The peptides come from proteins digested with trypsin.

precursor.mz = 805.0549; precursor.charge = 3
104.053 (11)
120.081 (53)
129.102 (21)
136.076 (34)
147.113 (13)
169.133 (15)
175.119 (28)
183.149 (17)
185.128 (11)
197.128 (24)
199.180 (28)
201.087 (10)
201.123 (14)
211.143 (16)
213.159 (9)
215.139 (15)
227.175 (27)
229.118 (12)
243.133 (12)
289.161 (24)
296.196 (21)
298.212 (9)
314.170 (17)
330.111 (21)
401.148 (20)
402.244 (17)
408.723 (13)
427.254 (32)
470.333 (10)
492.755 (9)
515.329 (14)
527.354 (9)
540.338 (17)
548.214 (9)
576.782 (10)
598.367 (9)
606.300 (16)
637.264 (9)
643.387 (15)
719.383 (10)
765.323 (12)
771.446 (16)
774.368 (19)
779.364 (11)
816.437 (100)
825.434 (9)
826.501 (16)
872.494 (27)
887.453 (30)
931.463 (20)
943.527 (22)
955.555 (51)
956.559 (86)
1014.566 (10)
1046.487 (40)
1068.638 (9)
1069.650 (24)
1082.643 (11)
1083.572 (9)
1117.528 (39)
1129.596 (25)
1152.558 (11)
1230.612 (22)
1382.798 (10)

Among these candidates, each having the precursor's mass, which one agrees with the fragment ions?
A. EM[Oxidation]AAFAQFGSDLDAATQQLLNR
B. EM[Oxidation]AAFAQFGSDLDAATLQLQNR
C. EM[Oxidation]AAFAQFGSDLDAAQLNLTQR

Answer: A (EM[Oxidation]AAFAQFGSDLDAATQQLLNR). b and y ions matched: 12 for A, 9 for B and 7 for C.

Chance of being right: 99%
Peak assignments: 104.053 Imm-M; 120.081 Imm-F; 175.119 y1; 289.161 y2; 330.111 b3-H2O; 401.148 b4-H2O; 402.244 y3; 515.329 y4; 548.214 b5-H2O; 637.264 b6; 643.387 y5; 765.323 b7; 771.446 y6; 872.494 y7; 943.527 y8; 1014.566 y9; 1129.596 y10